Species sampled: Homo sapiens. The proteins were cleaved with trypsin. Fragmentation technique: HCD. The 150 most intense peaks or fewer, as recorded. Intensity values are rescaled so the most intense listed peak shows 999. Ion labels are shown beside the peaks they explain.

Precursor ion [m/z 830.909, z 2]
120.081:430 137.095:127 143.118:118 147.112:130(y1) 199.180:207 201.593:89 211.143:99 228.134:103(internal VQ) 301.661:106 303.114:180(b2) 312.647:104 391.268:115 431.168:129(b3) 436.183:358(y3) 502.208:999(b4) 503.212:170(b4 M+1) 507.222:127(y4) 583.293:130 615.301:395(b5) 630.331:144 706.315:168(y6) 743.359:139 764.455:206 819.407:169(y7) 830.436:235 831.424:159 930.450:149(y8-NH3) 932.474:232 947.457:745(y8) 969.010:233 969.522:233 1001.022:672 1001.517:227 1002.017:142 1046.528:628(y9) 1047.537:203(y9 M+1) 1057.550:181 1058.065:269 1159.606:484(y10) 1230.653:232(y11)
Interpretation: [Carbamyl]-MQQALVQLQAAC[Carbamidomethyl]EK
Match confidence: secure, 99%
Molecular formula: C68H117N21O23S2; Monoisotopic mass: 1659.8073 Da; Matched intensity: 54%; Source protein: Angiomotin (AMOT, Q4VCS5); Precursor neutral mass: 1659.803 Da